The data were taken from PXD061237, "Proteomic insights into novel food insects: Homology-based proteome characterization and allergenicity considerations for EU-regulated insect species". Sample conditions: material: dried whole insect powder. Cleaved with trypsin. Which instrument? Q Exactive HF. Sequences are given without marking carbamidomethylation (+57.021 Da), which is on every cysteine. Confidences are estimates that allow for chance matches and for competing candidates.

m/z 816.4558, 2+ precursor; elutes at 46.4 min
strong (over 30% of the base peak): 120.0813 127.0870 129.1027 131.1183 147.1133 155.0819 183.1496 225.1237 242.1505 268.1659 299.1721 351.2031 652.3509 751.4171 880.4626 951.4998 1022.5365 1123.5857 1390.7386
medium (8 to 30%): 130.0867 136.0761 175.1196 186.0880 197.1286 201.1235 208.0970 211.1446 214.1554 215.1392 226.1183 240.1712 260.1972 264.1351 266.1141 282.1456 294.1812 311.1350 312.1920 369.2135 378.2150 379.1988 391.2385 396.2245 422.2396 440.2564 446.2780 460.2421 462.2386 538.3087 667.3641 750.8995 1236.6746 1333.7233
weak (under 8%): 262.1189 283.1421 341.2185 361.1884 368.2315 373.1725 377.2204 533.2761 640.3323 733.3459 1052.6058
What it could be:
1. LQGPITAAEVNFMLK: confident, 99%
Modifications: none
Elemental formula: C74H122N18O21S
Calculated monoisotopic mass: 1630.8753 Da
Precursor mass error: +13.3 ppm
Share of listed intensity explained: 77%
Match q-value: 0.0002
Protein: Glycerol-3-phosphate dehydrogenase [NAD(+)] (Gpdh, O96558)
Protein positions: 298-312
Precursor neutral mass: 1630.897 Da
Fragment annotation:
y1	147.1133
y2	260.1972
y3	391.2385
y4	538.3087
y5	652.3509
y6	751.4171
y7	880.4626
y8	951.4998
y9	1022.5365
y10	1123.5857
y11	1236.6746
y12	1333.7233
y12++	667.3641
y13	1390.7386
b2	242.1505
b3	299.1721
b4	396.2245
y1-H2O	129.1027
y1-NH3	130.0867
y14-H2O++	750.8995
b2-NH3	225.1237
b3-NH3	282.1456
b4-H2O	378.2150
b4-NH3	379.1988
a2	214.1554
a4	368.2315
int GP-CO	127.0870
int GP	155.0819
int PI-CO	183.1496
int QG	186.0880
int IT-H2O	197.1286
int PI	211.1446
int IT	215.1392
int NF	262.1189
int GPI	268.1659
int QGP	283.1421
int PIT-H2O	294.1812
int PIT	312.1920
int VNF	361.1884
int GPIT	369.2135
int TAAE	373.1725
Imm-F	120.0813